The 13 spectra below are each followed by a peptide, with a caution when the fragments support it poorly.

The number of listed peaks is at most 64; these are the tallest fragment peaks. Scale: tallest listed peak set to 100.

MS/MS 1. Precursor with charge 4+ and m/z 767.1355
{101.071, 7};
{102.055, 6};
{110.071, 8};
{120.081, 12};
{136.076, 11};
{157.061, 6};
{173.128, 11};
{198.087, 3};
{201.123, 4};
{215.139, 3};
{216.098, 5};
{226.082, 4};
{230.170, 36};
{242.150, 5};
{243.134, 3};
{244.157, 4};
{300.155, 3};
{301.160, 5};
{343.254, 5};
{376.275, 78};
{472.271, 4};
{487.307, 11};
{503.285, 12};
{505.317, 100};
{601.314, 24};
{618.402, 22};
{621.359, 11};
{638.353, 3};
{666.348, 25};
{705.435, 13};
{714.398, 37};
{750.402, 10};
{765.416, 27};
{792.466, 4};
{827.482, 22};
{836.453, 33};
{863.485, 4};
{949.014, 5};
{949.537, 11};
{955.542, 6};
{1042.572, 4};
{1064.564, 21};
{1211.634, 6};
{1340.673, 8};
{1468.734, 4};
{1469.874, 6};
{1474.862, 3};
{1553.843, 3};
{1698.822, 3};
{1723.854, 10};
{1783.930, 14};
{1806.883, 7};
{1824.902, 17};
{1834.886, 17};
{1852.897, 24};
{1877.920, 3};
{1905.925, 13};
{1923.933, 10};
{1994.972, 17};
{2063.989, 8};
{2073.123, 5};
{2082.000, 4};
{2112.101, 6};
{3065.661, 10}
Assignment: [TMT6plex]-NQEALRMANVAENSSSDQRQAC[Carbamidomethyl]K[TMT6plex] (confidence 50%)
Peak labels: 101.07 imm Q | 102.06 imm E | 230.17 cleaved tag | 376.28 y1 | 472.27 b2 | 601.31 b3 | 714.40 b11(2+) | 1905.93 y15-NH3

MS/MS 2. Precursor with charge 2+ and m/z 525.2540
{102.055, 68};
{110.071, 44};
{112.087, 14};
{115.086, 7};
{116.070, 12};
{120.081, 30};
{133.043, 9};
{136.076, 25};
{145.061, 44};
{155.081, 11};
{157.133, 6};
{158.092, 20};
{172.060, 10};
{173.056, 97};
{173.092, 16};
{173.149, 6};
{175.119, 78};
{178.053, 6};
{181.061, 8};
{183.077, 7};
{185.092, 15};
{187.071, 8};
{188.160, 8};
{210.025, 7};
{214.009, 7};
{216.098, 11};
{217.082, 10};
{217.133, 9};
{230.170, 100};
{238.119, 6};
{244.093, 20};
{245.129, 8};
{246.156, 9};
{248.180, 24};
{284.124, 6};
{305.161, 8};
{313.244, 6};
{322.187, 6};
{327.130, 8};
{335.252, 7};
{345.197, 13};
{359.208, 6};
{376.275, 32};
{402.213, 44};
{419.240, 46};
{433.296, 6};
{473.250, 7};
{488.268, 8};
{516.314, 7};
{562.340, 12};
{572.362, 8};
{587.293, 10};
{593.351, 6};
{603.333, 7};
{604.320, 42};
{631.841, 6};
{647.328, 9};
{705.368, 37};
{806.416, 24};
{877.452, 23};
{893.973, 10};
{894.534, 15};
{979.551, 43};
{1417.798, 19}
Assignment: unidentified

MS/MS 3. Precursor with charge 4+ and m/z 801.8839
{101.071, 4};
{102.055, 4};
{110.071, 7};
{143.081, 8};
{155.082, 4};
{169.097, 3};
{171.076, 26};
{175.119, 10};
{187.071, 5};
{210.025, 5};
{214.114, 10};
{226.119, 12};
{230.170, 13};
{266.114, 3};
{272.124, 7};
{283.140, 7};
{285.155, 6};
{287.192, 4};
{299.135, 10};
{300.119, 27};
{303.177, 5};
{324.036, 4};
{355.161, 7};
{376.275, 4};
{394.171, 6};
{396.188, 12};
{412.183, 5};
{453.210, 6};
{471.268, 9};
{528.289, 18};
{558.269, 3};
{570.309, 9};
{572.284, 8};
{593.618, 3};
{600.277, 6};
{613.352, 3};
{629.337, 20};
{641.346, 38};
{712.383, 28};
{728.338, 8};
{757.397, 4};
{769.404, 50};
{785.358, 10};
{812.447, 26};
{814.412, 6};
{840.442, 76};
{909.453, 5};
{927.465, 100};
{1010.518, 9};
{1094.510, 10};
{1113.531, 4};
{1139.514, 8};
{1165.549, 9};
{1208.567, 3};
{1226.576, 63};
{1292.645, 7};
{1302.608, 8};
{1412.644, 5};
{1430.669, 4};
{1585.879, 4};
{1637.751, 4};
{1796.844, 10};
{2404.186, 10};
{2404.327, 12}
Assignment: [Acetyl]-SAARPQFSIDDAFELSLEDGGPGPESSGVAR (confidence 35%)
Peak labels: 101.07 imm Q | 102.06 a1 | 175.12 y1 | 272.12 b3 | 471.27 y5-H2O | 558.27 b10(2+) | 814.41 y17(2+) | 1430.67 b28(2+)

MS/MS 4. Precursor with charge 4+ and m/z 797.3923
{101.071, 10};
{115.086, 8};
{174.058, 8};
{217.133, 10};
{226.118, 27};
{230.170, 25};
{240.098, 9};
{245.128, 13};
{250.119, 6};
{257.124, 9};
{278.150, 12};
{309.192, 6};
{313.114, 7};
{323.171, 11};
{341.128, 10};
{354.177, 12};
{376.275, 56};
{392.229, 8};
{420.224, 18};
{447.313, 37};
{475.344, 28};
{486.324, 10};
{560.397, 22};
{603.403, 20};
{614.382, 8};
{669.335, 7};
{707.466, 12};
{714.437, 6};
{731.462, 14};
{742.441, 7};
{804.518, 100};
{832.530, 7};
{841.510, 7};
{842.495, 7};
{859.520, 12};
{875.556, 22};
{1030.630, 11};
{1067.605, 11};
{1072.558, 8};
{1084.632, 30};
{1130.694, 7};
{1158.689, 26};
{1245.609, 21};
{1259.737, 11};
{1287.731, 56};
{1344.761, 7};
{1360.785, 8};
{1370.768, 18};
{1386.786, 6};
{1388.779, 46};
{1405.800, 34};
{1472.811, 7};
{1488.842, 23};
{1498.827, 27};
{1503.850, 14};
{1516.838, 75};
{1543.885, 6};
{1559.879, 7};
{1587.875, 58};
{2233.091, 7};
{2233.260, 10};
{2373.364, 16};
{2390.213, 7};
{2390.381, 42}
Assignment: no confident match

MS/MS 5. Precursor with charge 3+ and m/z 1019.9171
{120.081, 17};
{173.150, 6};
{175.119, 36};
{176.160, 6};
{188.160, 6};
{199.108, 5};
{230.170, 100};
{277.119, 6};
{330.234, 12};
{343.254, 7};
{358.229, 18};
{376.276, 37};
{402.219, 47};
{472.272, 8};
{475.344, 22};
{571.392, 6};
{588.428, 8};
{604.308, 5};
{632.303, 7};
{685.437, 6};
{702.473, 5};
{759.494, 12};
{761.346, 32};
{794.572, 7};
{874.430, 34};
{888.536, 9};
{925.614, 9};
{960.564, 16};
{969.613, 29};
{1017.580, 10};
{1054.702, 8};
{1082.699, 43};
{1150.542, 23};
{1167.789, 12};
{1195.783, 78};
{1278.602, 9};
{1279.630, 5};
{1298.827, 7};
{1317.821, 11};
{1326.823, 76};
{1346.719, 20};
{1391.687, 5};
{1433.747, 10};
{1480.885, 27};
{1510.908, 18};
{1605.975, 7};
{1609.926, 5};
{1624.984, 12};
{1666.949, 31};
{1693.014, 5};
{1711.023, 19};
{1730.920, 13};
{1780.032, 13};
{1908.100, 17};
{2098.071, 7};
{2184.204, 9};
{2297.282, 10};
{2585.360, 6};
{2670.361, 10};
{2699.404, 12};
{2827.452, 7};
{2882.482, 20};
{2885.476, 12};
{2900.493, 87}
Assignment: no peptide assigned

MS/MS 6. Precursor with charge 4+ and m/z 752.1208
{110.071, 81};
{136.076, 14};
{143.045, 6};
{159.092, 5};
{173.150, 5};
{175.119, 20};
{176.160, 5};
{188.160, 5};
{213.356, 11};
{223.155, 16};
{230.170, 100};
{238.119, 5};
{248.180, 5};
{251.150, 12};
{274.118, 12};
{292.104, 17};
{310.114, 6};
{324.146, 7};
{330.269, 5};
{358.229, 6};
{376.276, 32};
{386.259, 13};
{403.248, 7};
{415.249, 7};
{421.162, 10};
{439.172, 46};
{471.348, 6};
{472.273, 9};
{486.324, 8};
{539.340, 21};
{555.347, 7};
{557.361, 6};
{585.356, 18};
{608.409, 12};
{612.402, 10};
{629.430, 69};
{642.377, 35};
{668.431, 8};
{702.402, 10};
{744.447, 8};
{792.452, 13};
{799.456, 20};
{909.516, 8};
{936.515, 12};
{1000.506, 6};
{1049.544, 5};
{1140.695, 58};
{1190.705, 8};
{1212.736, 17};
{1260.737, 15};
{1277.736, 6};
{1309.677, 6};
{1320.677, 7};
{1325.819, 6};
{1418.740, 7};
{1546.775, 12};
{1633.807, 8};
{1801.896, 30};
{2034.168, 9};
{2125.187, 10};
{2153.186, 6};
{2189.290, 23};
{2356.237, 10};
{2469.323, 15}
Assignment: no reliable match

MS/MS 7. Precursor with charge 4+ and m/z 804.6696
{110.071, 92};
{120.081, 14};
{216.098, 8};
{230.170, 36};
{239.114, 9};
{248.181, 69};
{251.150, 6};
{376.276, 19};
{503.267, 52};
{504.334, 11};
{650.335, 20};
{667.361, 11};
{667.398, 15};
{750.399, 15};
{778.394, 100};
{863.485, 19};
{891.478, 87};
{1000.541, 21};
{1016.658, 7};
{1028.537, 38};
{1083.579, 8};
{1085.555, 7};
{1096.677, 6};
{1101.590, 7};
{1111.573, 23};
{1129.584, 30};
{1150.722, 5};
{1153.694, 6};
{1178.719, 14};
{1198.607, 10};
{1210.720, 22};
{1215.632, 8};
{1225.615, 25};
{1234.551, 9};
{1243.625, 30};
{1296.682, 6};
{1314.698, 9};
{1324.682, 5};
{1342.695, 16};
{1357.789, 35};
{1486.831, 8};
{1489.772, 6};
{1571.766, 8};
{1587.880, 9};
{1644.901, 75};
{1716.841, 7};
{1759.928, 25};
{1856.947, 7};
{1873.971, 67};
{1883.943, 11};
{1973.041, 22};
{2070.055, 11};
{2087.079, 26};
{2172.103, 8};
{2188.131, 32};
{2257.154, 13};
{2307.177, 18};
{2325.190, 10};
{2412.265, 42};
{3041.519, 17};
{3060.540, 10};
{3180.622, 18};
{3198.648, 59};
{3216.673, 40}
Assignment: no peptide assigned

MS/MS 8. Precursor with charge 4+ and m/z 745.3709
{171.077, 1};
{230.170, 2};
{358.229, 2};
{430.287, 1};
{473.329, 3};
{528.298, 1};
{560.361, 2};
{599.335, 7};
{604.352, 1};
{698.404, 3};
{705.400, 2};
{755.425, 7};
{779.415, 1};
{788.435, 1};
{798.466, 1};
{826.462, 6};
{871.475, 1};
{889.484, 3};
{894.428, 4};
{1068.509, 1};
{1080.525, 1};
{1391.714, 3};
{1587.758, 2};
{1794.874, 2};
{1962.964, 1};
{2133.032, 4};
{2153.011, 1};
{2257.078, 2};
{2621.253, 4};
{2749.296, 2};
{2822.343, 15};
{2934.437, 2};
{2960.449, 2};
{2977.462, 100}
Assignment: unknown

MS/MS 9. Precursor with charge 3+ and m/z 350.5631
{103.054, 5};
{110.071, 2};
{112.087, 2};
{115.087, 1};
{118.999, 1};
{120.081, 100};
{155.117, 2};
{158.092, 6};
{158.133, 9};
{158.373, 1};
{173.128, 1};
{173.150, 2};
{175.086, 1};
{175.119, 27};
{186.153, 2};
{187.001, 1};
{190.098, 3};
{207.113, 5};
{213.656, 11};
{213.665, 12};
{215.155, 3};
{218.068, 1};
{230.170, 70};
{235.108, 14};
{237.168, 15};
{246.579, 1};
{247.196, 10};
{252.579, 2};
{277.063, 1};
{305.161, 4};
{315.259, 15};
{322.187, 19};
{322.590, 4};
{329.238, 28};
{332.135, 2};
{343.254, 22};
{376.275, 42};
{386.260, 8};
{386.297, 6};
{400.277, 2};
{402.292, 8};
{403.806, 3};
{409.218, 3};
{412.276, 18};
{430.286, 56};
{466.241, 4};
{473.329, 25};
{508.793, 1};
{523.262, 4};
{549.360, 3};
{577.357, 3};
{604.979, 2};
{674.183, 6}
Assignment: none found

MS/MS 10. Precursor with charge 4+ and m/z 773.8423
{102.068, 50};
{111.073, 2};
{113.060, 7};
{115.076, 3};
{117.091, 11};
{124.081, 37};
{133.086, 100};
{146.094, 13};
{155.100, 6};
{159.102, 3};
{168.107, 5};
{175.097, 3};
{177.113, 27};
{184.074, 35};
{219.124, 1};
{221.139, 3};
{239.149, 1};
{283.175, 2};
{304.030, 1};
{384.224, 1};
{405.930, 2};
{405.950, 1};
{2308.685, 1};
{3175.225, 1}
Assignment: no confident match

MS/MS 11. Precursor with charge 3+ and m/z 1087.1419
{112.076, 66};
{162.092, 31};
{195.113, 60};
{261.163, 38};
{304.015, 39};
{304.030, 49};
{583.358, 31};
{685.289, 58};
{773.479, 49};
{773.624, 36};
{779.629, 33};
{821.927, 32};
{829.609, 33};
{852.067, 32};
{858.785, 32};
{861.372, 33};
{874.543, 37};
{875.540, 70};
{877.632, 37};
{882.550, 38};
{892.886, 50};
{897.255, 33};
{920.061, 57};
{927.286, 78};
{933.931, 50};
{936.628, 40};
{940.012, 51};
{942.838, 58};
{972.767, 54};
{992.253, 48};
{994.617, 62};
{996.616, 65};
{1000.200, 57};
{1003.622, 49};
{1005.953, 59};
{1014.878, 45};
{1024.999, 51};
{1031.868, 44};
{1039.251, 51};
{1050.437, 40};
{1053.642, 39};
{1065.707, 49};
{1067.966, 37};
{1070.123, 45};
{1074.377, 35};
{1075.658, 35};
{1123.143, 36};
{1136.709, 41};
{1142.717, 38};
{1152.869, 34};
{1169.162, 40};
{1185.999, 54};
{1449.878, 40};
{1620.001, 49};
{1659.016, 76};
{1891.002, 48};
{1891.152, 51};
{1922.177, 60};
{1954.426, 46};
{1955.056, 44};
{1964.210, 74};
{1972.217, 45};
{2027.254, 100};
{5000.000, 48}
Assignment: unassigned

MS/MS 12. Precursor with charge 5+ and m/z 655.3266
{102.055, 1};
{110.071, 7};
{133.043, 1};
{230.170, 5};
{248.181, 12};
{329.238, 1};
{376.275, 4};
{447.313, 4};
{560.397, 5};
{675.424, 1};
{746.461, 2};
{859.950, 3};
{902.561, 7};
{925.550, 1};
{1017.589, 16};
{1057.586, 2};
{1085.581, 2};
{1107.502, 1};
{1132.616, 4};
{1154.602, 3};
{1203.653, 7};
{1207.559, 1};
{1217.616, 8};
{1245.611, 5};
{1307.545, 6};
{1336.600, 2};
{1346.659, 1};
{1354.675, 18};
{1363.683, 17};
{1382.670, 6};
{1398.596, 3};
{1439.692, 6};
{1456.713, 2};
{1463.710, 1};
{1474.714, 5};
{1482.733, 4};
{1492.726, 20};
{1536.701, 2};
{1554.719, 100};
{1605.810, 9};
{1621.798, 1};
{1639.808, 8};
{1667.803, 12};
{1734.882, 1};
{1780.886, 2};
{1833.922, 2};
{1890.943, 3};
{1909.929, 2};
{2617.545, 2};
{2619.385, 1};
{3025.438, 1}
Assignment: no peptide assigned

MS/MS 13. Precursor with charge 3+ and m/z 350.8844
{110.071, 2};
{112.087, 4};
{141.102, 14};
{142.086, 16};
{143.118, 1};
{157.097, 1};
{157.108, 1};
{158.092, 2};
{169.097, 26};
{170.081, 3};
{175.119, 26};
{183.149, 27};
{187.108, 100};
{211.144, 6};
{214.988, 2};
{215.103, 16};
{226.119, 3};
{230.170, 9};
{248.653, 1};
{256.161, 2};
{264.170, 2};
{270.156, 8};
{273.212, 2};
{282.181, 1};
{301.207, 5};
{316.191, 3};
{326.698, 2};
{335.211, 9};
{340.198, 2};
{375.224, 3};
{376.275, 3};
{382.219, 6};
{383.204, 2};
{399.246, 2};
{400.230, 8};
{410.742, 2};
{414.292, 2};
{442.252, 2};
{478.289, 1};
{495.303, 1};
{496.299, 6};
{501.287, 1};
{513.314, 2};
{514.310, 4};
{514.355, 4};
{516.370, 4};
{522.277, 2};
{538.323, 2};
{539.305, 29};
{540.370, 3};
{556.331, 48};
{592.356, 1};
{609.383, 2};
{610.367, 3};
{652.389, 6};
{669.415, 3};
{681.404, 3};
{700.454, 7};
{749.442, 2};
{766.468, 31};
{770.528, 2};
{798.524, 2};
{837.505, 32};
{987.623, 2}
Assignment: none found

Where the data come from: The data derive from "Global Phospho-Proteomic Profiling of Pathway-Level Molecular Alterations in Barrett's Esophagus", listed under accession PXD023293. The sample analysed here came from Homo sapiens. The digest was prepared with trypsin. Acquisition was done on Q Exactive HF-X. Peaks come from MaxQuant's processed lists, in which most multiply charged fragments are given as 1+.